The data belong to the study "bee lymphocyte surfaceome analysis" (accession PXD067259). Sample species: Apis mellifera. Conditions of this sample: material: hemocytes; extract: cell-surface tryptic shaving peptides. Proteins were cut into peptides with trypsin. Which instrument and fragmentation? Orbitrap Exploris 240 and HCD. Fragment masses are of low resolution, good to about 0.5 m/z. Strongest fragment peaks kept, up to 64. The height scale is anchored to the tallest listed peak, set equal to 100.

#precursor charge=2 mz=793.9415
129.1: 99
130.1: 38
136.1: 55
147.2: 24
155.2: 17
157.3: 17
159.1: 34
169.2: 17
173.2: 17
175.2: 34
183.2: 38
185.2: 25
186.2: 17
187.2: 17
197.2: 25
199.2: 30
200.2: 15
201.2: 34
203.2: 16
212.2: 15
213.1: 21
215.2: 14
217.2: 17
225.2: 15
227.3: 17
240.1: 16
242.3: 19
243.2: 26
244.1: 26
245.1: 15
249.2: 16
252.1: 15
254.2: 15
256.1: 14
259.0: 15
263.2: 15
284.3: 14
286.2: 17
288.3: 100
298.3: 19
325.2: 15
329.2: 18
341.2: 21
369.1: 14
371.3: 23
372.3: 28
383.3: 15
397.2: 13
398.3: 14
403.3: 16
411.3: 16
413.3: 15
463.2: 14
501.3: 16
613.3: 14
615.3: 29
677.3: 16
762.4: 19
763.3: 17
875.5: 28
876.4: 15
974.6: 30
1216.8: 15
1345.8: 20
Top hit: IKEELVLFPDDIR, 99%
Calculated monoisotopic mass: 1585.8716 Da | Precursor mass error: -2.0 ppm | Intensity explained: 28% | Bonds covered: 9 of 12 | Protein: Ferrochelatase (409922, A0A7M7H0Z4) | Protein positions: 214-226 | Species: Apis mellifera
Annotated peaks: y1-H2O = 157.3; y1 = 175.2; b2-NH3 = 225.2; b2 = 242.3; y2 = 288.3; b3 = 371.3; y3 = 403.3; y4-NH3 = 501.3; b5 = 613.3; y5 = 615.3; y6 = 762.4; y7 = 875.5; y7 13C = 876.4; y8 = 974.6; y10 = 1216.8; y11 = 1345.8